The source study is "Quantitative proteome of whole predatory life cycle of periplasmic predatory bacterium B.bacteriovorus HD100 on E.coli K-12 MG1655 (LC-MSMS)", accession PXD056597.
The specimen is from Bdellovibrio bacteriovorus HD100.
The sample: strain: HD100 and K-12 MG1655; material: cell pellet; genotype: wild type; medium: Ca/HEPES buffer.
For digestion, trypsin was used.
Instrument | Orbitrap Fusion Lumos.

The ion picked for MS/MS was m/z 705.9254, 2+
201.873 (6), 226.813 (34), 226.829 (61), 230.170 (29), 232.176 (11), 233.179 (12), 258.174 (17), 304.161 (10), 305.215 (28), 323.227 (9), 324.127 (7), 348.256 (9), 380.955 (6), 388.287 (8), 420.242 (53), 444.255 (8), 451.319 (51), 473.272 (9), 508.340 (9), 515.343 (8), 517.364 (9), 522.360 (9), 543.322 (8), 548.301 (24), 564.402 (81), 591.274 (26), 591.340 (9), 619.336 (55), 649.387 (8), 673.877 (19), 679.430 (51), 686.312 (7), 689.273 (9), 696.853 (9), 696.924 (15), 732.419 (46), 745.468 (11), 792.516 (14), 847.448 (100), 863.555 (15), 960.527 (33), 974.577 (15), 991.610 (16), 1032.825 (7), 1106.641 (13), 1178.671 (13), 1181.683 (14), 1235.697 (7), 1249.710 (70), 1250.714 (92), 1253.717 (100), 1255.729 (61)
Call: [TMTpro]-DQAIDLK[TMTpro], 0.99
Elemental formula: C50[13C]14H109N11[15N]4O19 | Mass error: -0.9 ppm | Protein: Chaperone protein DnaK (dnaK, Q6MNF8) | Location: 239-245
Peak identities: {"847.448": "b5", "564.402": "y2", "619.336": "b3", "420.242": "b1", "679.430": "y3", "451.319": "y1", "732.419": "b4", "960.527": "b6", "305.215": "tag ion", "548.301": "b2", "991.610": "y6", "696.924": "parent-H2O++", "974.577": "y6-NH3", "863.555": "y5", "792.516": "y4", "591.340": "a3"}